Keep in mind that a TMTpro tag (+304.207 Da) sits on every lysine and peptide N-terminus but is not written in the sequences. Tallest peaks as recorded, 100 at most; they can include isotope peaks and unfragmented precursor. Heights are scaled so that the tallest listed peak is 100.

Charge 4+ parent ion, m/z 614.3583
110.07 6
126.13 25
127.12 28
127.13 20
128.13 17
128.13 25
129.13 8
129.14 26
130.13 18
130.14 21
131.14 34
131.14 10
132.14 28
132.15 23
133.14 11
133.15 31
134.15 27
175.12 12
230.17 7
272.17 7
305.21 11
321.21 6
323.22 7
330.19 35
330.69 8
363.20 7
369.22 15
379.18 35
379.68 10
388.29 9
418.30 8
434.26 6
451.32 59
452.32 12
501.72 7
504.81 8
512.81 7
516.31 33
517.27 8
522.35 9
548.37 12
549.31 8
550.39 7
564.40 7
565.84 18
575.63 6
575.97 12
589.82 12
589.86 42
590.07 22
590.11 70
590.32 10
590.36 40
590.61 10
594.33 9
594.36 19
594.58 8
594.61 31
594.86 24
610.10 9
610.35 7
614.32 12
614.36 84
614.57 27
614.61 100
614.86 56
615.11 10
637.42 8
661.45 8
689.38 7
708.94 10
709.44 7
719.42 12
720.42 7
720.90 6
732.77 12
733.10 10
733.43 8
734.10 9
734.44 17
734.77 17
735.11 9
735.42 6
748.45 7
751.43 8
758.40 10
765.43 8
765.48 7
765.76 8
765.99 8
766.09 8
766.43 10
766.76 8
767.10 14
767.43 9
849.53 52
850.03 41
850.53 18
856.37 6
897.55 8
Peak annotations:
reporter ion: 126.13
reporter ion: 127.12
reporter ion: 127.13
reporter ion: 128.13
reporter ion: 128.13
reporter ion: 129.13
reporter ion: 129.14
reporter ion: 130.13
reporter ion: 130.14
reporter ion: 131.14
reporter ion: 131.14
reporter ion: 132.14
reporter ion: 132.15
reporter ion: 133.14
reporter ion: 133.15
reporter ion: 134.15
y1: 175.12
whole tag: 305.21
b3-H3PO4^2+: 330.19
b3-H3PO4^2+ isotope: 330.69
b3^2+: 379.18
b3^2+ isotope: 379.68
b1: 434.26
prec-H3PO4^4+: 589.86
prec-H3PO4^4+ isotope: 590.11
prec-H3PO4^4+ 2nd isotope: 590.36
prec-H3PO4^4+ 3rd isotope: 590.61
prec-NH3^4+: 610.10
prec-NH3^4+ isotope: 610.35
prec^4+: 614.36
prec^4+ isotope: 614.61
prec^4+ 2nd isotope: 614.86
prec^4+ 3rd isotope: 615.11
y10^2+: 708.94
y10^2+ isotope: 709.44
y11^2+: 765.48
y11^2+ isotope: 765.99
y13^2+: 849.53
y13^2+ isotope: 850.03
y13^2+ 2nd isotope: 850.53
y8: 897.55
Call: ERS[Phospho]PALKSPLQSVVVR [near certain, 99%]
PTMs: phosphorylation on S3; Calculated monoisotopic mass: 2453.4016 Da; Share of listed intensity explained: 60%; Bonds covered: 6 of 15; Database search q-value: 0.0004; Observed mass: 2453.404 Da; Residues the ladder does not order: R2-S3, P4-A5, K7-S8, P9-V15

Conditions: Phosphoproteomics runs (pSer/pThr/pTyr) of TMT-labelled multiplexed samples, acquired in several TMT batches, each fractionated before LC-MS. Recorded for this sample: fraction: 1. The protein sample was treated with trypsin for digestion. How were the ions fragmented? By HCD.